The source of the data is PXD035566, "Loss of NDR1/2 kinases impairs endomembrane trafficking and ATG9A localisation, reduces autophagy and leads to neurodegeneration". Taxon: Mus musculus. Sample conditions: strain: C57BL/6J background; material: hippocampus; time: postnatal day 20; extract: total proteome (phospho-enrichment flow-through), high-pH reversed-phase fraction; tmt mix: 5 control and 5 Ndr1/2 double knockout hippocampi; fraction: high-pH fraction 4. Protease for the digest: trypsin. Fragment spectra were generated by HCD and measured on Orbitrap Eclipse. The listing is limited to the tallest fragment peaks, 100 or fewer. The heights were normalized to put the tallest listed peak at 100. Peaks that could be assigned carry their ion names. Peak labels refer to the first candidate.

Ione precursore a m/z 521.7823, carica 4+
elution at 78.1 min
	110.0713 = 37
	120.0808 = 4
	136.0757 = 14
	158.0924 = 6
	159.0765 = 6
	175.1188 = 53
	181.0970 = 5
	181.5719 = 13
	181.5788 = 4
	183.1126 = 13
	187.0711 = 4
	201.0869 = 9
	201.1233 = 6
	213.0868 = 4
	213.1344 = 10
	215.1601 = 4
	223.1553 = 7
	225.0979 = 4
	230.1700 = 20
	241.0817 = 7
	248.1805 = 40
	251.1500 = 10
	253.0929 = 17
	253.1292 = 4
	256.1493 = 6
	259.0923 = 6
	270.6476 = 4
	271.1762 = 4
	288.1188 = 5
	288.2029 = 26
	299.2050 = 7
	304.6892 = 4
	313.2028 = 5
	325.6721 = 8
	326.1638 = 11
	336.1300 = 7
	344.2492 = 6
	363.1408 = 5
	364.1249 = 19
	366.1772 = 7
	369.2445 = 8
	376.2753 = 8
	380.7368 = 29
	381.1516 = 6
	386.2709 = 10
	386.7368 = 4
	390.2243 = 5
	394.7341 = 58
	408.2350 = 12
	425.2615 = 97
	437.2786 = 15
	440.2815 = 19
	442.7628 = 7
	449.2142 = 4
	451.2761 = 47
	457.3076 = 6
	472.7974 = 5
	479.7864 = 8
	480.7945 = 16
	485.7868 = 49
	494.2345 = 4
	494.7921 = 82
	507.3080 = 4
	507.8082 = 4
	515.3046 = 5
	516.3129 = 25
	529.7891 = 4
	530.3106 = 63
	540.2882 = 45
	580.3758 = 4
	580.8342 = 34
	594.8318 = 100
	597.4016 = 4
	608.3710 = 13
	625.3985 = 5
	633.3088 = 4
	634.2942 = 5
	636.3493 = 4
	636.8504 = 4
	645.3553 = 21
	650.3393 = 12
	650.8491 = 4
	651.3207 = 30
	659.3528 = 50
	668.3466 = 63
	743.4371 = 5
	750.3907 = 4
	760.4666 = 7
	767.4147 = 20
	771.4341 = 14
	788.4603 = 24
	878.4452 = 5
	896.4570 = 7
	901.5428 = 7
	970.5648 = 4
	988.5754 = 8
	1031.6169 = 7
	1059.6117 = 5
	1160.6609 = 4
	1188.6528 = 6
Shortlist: no peptide assigned